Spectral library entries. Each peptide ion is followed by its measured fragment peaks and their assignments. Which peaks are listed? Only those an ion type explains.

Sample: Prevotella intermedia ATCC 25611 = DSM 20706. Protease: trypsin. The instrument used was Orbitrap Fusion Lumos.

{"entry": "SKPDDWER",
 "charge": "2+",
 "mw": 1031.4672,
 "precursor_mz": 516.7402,
 "peaks": [[84.080,4,"immonium K-NH3"],[175.119,6,"y_1+"],[198.124,7,"b_2-H2O+"],[199.108,2,"b_2-NH3+"],[213.087,1,"internal PD"],[216.134,21,"b_2+"],[328.114,2,"internal PDD"],[409.177,22,"y_6++"],[473.224,2,"y_7++"],[490.241,10,"y_3+"],[605.267,12,"y_4+"],[643.235,1,"internal PDDWE"],[720.294,9,"y_5+"],[800.322,3,"y_6-NH3+"],[817.346,100,"y_6+"]]}
Confidence: 99%

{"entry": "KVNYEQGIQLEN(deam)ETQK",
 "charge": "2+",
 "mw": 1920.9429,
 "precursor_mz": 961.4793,
 "peaks": [[129.102,100,"y_1-H2O+"],[130.086,8,"y_1-NH3+"],[136.075,15,"immonium Y"],[147.112,25,"y_1+"],[210.160,10,"b_2-H2O+"],[214.118,51,"internal VN"],[228.169,14,"b_2+"],[230.113,20,"internal TQ"],[245.076,14,"internal EN(deam)"],[250.118,31,"internal NY-CO"],[257.160,21,"y_2-H2O+"],[258.144,27,"y_2-NH3+"],[275.171,13,"y_2+"],[278.113,33,"internal NY"],[293.112,9,"internal YE"],[299.171,15,"internal QGI"],[324.202,15,"b_3-H2O+"],[325.186,16,"b_3-NH3+"],[342.212,27,"b_3+"],[376.218,67,"y_3+"],[377.181,34,"internal VNY"],[407.154,28,"internal NYE"],[421.169,9,"internal YEQ"],[427.230,9,"internal QGIQ"],[487.250,29,"y_4-H2O+"],[505.260,82,"y_4+"],[603.264,9,"y_5-NH3+"],[606.323,11,"a_5+"],[616.309,10,"b_5-H2O+"],[620.286,99,"y_5+"],[634.318,22,"b_5+"],[731.320,12,"y_6-H2O+"],[745.350,9,"b_6-NH3+"],[749.327,47,"y_6+"],[762.375,29,"b_6+"],[802.374,8,"b_7-NH3+"],[819.393,16,"b_7+"],[862.412,47,"y_7+"],[904.482,16,"a_8+"],[915.461,13,"b_8-NH3+"],[932.477,40,"b_8+"],[952.471,23,"parent-H2O++"],[952.967,39,"parent-NH3++"],[972.454,15,"y_8-H2O+"],[973.447,32,"y_8-NH3+"],[990.468,48,"y_8+"],[1060.536,37,"b_9+"],[1103.553,18,"y_9+"],[1156.599,8,"b_10-NH3+"],[1160.574,72,"y_10+"],[1173.618,20,"b_10+"],[1270.633,18,"y_11-H2O+"],[1271.608,36,"y_11-NH3+"],[1285.645,12,"b_11-NH3+"],[1302.660,38,"b_11+"],[1399.685,16,"b_12-H2O+"],[1400.661,15,"b_12-NH3+"],[1417.682,63,"b_12+"],[1546.729,10,"b_13+"],[1547.735,11,"b_13+ isotope"],[1580.735,20,"y_13+"],[1694.773,30,"y_14+"],[1793.832,11,"y_15+"]]}
Confidence: 99%